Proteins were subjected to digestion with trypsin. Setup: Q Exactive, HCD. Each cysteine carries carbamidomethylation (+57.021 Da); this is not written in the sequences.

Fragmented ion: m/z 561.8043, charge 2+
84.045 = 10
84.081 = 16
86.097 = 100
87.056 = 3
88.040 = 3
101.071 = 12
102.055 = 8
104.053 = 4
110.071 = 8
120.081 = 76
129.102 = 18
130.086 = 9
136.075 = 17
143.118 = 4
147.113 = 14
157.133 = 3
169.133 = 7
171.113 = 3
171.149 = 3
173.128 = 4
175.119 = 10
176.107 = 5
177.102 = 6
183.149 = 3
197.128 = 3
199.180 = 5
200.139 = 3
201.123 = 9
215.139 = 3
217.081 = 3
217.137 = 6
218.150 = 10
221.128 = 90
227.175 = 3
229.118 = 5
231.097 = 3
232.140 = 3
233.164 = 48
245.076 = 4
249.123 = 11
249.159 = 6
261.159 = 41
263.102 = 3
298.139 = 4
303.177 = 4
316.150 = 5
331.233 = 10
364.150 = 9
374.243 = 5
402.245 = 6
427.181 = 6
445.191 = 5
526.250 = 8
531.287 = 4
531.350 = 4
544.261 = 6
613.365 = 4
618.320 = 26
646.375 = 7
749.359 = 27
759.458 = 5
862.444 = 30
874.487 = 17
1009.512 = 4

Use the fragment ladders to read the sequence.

The precursor is at m/z 561.8043, its charge is 2+, and its neutral mass is 1121.594 Da.

y series (read from the C-terminus; start 19.018, water plus a proton):
y1 175.119: +156.101 = R
y2 232.140: +57.021 = G
y3 303.177: +71.037 = A
y4 402.245: +99.068 = V
y5 531.287: +129.042 = E
y6 618.320: +87.033 = S
y7 749.359: +131.039 = M
y8 862.444: +113.085 = L/I
y9 1009.512: +147.068 = F
From the last y ion to the intact peptide (MH+): 113.09 = L/I

We read the b series from the N-terminus, starting from a proton (1.007):
b2 261.159: +260.152 = a gap, perhaps F + L/I
b3 374.243: +113.084 = L/I

The peptide in the match is LFLMSEVAGR, at 1121.590 Da by calculation. The masses do not tell L from I, so that choice is not read from the ladders.

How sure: very strong, 99%
What each peak is: 84.045 imm E-H2O, 86.097 imm L/I, 102.055 imm E, 104.053 imm M, 120.081 imm F, 143.118 internal VA-CO, 171.113 internal VA, 175.119 y_1, 201.123 internal EV-CO, 217.081 internal SE, 229.118 internal EV, 232.140 y_2, 233.164 a_2, 261.159 b_2, 298.139 internal SEV-H2O, 303.177 y_3, 316.150 internal SEV, 374.243 b_3, 402.245 y_4, 531.287 y_5, 618.320 y_6, 749.359 y_7, 862.444 y_8, 1009.512 y_9